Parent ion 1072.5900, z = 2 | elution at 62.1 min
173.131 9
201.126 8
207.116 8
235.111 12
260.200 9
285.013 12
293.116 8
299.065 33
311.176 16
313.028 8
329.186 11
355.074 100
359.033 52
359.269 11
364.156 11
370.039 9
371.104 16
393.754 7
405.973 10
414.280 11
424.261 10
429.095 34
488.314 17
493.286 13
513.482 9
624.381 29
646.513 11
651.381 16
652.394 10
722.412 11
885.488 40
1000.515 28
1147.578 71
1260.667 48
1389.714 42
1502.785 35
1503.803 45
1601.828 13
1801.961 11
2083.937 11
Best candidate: GASILTVLELFDYAYEVIK
How sure: very high, 99%
Chemical formula: C102H158N20O30; Theoretical neutral mass: 2143.1453 Da; Protein: Acid-sensing ion channel 1 (ASIC1, P78348); Neutral mass: 2143.165 Da; Stretches of unproven order: G1-I4, L5-V7, I18-K19
Interpreted peaks: internal SI-CO = 173.131, internal SI = 201.126, internal YA-CO = 207.116, internal YA = 235.111, y2 = 260.200, internal YE = 293.116, b4-H2O = 311.176, b4 = 329.186, y3 = 359.269, internal AYE = 364.156, b5-H2O = 424.261, y4 = 488.314, b7-H2O = 624.381, y5 = 651.381, y6 = 722.412, y7 = 885.488, y8 = 1000.515, y9 = 1147.578, y10 = 1260.667, y11 = 1389.714, y12 = 1502.785

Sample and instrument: The sample originates from Homo sapiens. Fragmentation was done with HCD.